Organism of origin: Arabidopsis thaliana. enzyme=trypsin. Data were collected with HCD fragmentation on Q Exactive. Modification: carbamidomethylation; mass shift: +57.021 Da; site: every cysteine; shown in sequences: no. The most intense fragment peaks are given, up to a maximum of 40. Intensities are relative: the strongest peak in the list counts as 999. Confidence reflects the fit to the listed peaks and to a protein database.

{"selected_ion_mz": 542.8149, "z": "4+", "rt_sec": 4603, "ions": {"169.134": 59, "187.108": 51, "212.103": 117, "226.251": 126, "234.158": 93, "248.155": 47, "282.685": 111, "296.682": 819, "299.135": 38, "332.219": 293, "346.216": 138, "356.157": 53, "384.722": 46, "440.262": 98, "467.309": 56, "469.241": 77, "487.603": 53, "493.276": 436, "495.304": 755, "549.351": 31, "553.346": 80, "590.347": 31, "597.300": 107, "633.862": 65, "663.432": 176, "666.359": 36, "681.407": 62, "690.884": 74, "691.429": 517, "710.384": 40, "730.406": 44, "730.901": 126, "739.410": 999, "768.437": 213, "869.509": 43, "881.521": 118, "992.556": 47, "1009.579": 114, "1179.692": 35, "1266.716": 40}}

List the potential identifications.
AGRPIPVPNSGIQISQLGHVK
Conf.: 99%

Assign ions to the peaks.
739.410 → y(14)++
296.682 → b(6)++
495.304 → b(5)
691.429 → b(7)
493.276 → y(14)+++
768.437 → y(7)
663.432 → a(7)
346.216 → b(7)++
730.901 → y(14)-NH3++
881.521 → y(8)
212.103 → int(PN)
1009.579 → y(9)
597.300 → int(PNSGIQ)
440.262 → y(4)
553.346 → y(5)
469.241 → int(PNSGI)
690.884 → y(13)++
633.862 → y(12)++
681.407 → y(6)
467.309 → a(5)
356.157 → int(PNSG)
992.556 → y(9)-NH3
248.155 → b(5)++
384.722 → y(7)++
730.406 → y(14)-H2O++
1266.716 → y(12)
299.135 → int(PNS)
1179.692 → y(11)
590.347 → y(11)++

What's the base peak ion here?
Peak at m/z 739.410, assigned y(14)++: the last 14 residues (PNSGIQISQLGHVK), charge 2+.

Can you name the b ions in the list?
b5, b6 and b7.

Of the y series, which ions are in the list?
y4, y5, y6, y7, y8, y9, y11, y12, y13 and y14.